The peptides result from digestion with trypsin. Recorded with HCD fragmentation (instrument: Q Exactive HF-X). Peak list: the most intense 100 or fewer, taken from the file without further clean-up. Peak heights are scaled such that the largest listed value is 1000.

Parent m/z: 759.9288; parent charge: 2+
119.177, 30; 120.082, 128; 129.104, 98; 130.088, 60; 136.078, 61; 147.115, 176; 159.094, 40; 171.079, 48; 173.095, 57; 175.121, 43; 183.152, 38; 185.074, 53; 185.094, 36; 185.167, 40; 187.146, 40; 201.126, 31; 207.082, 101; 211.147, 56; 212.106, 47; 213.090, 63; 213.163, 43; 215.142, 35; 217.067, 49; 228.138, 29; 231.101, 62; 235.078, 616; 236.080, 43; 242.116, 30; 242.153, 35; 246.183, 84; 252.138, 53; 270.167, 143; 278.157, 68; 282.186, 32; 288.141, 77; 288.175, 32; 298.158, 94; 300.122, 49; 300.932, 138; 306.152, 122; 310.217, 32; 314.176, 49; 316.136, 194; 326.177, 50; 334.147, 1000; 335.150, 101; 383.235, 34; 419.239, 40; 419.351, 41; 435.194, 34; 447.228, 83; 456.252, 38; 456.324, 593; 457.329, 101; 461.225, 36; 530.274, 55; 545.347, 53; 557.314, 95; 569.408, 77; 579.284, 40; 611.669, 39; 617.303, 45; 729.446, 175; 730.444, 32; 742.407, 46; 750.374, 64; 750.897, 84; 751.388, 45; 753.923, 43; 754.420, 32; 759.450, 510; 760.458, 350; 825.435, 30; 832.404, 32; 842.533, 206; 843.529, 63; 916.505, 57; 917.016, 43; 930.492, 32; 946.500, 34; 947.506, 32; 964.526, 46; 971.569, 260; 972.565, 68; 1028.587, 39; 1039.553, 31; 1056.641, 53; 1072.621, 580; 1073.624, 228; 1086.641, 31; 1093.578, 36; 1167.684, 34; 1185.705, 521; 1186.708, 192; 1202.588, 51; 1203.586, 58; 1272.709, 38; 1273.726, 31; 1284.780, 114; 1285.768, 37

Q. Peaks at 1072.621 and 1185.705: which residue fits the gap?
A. A residue mass of 113.084, that of leucine or isoleucine (L/I), matches the observed gap of 113.084.

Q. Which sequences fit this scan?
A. {"M(ox)SVLTELC(cam)LPLVK": "99%"}

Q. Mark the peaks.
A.
y1 +K 147.115
y2 +V 246.183
y4 +PL 456.324
y5 +L 569.408
y6 +C(cam) 729.446
y7 +L 842.533
y8 +E 971.569
y9 +T 1072.621
y10 +L 1185.705
y11 +V 1284.780
b2 +M(ox)S 235.078
b3 +V 334.147
b4 +L 447.228
y1-18 129.104
y1-17 130.088
y10-18 1167.684
b2-64 171.079
b2-18 217.067
b3-18 316.136
b4-64 383.235
b5-18 530.274
a2 207.082
a3 306.152
a4 419.239
internal LP-28 183.152
internal VL-28 185.167
internal LT-28 187.146
internal LP 211.147
internal TE-18 213.090
internal VL 213.163
internal LT 215.142
internal TE 231.101
internal PLV 310.217
b2+i 236.080
b3+i 335.150
y4+i 457.329
y6+i 730.444
y8+i 972.565
y9+i 1073.624
y10+i 1186.708

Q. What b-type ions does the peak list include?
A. b2, b3 and b4.